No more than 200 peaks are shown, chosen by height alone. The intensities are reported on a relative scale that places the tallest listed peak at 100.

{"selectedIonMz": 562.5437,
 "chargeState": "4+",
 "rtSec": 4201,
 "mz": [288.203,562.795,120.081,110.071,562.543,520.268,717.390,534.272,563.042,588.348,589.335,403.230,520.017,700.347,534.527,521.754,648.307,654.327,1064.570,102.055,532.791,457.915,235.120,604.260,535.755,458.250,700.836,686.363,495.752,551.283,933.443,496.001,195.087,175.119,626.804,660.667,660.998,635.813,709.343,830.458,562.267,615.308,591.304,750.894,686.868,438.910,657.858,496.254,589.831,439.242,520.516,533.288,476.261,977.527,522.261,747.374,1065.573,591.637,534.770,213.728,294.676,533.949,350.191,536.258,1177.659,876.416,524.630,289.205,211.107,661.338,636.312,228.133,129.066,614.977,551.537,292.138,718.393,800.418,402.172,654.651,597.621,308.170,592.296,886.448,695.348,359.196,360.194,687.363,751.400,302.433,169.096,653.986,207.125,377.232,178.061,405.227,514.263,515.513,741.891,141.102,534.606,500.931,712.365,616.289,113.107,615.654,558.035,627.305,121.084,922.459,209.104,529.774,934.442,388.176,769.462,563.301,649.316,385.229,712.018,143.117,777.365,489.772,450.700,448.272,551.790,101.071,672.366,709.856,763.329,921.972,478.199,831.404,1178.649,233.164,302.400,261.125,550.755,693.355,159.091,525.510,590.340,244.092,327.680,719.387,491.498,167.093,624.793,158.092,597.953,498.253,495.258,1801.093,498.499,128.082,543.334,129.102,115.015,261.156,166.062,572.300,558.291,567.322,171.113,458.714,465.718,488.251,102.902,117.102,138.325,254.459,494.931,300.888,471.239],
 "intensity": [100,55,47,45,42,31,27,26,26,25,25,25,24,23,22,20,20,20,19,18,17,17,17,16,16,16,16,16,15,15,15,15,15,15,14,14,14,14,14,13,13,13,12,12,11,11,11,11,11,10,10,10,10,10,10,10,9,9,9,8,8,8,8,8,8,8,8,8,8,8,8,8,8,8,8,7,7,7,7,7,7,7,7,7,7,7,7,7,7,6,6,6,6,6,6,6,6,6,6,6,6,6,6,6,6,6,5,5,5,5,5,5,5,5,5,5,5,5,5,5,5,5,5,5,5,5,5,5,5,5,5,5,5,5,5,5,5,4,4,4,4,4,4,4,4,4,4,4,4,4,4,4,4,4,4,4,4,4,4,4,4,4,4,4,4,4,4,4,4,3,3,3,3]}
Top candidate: LGPHAGDVEGHLSFLEK(+57.02)DLR, high, 90%
Mods: carbamidomethylation on K17
Chemical formula: C99H155N29O31
Monoisotopic mass: 2246.1444 Da
Intensity explained: 72%
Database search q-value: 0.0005
Protein match: Apolipoprotein A-IV (APOA4, P06727)
Residues: 329-348
Protein's organism: Homo sapiens
Residues the ladder does not order: none
Peaks accounted for: 101.071 int AG-CO | 102.055 E immonium | 110.071 H immonium | 120.081 F immonium | 121.084 F immonium M+1 | 129.066 int AG | 143.117 a2+ | 158.092 y1-NH3+ | 167.093 int GH-CO | 171.113 b2+ | 175.119 y1+ | 195.087 int GH | 207.125 int PH-CO | 209.104 int HA | 235.120 int PH | 244.092 int AGD | 288.203 y2+ | 289.205 y2+ M+1 | 292.138 int GPH | 294.676 y4++ | 308.170 int GHL | 350.191 y5-H2O++ | 359.196 y5++ | 403.230 y3+ | 405.227 b4+ | 438.910 y10+++ | 439.242 y10+++ M+1 | 457.915 y11+++ | 458.250 y11+++ M+1 | 476.261 b5+ | 495.752 y17++++ | 496.001 y17++++ M+1 | 496.254 y17++++ M+2 | 500.931 y12+++ | 520.017 y18++++ | 520.268 y18++++ M+1 | 520.516 y18++++ M+2 | 532.791 y8++ | 533.288 y8++ M+1 | 533.949 y13+++ | 534.272 y19++++ | 534.527 y19++++ M+1 | 535.755 b11++ | 536.258 b11++ M+1 | 558.035 p-H2O++++ | 558.291 p-NH3++++ | 562.543 p++++ | 562.795 p++++ M+1 | 563.042 p++++ M+2 | 572.300 y14+++ | 588.348 y4+ | 589.335 y9++ | 591.304 y15+++ | 591.637 y15+++ M+1 | 592.296 b12++ | 614.977 y16+++ | 615.308 y16+++ M+1 | 615.654 b17+++ | 626.804 b13-H2O++ | 627.305 b13-H2O++ M+1 | 635.813 b13++ | 636.312 b13++ M+1 | 648.307 b7+ | 649.316 b7+ M+1 | 653.986 b18+++ | 657.858 y10++ | 660.667 y17+++ | 660.998 y17+++ M+1 | 661.338 y17+++ M+2 | 686.363 y11++ | 686.868 y11++ M+1 | 700.347 b14-H2O++ | 709.343 b14++ | 712.018 y19+++ | 717.390 y5+ | 718.393 y5+ M+1 | 719.387 a8+ | 741.891 y12-H2O++ | 747.374 b8+ | 750.894 y12++ | 751.400 y12++ M+1 | 800.418 y13++ | 830.458 y6+ | 876.416 b9+ | 886.448 y15++ | 921.972 y16++ | 933.443 b10+ | 934.442 b10+ M+1 | 977.527 y7+ | 1064.570 y8+ | 1065.573 y8+ M+1 | 1177.659 y9+

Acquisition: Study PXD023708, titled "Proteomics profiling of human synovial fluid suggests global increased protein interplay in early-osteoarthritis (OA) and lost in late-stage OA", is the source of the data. The sample was taken from Homo sapiens. Experimental condition: material: synovial fluid; clinical group: knee osteoarthritis. Enzyme: trypsin. Acquired on Q Exactive HF-X with HCD.